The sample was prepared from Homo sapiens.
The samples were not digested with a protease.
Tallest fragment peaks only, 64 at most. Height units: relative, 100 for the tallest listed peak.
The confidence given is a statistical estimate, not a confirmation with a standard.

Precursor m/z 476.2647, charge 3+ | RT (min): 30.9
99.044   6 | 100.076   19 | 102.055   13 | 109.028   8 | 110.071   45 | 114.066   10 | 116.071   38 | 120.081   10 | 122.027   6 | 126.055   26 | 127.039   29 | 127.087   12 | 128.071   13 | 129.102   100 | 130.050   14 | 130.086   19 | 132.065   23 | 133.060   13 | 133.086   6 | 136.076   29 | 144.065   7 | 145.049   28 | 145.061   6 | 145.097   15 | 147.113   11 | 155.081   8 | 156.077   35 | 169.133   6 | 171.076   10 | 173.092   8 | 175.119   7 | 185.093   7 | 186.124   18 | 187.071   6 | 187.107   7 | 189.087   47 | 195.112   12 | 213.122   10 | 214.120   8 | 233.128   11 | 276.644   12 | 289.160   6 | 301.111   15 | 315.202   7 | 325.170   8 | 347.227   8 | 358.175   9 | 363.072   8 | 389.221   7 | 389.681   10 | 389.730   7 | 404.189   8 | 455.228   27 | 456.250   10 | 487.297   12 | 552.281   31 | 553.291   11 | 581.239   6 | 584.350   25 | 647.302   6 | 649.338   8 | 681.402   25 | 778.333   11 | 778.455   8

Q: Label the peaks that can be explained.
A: y1 147.113; y4 487.297; y5 584.350; y6 681.402; y7 778.455; y7++ 389.730; b3 358.175; b4 455.228; b5 552.281; b6 649.338; y1-H2O 129.102; y1-NH3 130.086; a2 233.128; immonium Y 136.076

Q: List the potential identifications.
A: YPPPPPPPPPSRK
Chance of being right: 99%